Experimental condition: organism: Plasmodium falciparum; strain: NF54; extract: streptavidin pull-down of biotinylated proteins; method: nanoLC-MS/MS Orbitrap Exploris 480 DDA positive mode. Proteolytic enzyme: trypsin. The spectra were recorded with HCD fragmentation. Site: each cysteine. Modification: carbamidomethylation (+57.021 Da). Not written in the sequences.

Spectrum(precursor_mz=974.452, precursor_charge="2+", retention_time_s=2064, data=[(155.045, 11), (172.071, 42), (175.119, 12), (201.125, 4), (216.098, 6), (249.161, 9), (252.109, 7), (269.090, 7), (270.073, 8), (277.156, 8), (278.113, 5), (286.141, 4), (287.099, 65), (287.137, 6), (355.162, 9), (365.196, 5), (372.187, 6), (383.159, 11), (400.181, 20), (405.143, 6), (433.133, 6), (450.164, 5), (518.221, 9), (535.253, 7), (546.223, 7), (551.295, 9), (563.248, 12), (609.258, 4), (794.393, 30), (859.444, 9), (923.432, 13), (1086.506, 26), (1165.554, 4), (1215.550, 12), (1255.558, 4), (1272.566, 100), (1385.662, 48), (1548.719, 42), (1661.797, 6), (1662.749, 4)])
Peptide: NGDIYLGEYEGWYNVR, confident
Monoisotopic mass: 1946.8799 Da
Matched intensity: 86%
Order taken from the database: N1-G2, G11-W12, Y13-V15
Fragment annotation:
155.045	b2-NH3
172.071	b2
175.119	y1
249.161	internal IY-CO
269.090	b3-H2O
270.073	b3-NH3
277.156	internal IY
278.113	internal YN
286.141	internal GDI
287.099	b3
372.187	a4
383.159	b4-NH3
400.181	b4
535.253	a5
546.223	b5-NH3
551.295	y4
563.248	b5
794.393	y6
923.432	y7
1086.506	y8
1215.550	y9
1255.558	y10-NH3
1272.566	y10
1385.662	y11
1548.719	y12
1661.797	y13